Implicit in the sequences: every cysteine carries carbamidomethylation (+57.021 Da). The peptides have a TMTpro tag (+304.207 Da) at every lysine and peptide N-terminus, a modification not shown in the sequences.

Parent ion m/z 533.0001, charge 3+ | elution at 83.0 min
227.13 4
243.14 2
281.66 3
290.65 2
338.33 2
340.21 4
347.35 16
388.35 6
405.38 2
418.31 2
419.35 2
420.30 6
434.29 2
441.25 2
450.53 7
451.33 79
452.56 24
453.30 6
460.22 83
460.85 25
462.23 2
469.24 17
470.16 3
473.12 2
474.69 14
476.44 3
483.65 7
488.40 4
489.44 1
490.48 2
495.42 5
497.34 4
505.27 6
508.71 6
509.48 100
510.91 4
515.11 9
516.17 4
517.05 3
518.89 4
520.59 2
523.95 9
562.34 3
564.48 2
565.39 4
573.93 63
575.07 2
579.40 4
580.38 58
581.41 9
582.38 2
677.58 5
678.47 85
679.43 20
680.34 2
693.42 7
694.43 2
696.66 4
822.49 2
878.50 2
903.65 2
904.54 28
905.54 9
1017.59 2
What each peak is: 451.33 y1 +K; 580.38 y2 +E; 290.65 y2^2; 693.42 y3 +L; 347.35 y3^2; 822.49 y4 +E; 460.22 y5^2 +P; 565.39 b2 +FL; 678.47 b3 +L; 388.35 b4^2 +P; 904.54 b5 +E; 509.48 b6^2 +L; 434.29 y1-NH3; 562.34 y2-H2O; 581.41 y2 13C; 679.43 b3 13C; 694.43 y3 13C; 905.54 b5 13C
What it could be:
* FLLPELEK [99%]
Modified residues: only the fixed ones
Precursor error: +0.1 ppm
Bond coverage: 6 of 7
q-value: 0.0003

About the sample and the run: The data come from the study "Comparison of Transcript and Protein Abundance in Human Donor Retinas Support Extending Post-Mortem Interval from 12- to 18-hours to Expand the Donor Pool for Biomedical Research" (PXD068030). Organism(s): Homo sapiens. Conditions of this sample: material: retina (macular punch inferior to fovea); mixed in multiplex: post-mortem interval 12 h and 18 h, 7 donors; fraction: high pH fraction 32% acetonitrile. Peptides were produced with trypsin as the protease. The instrument was Orbitrap Eclipse, and the fragmentation method was CID. Fragments were measured at unit resolution, so match them within 0.5 m/z.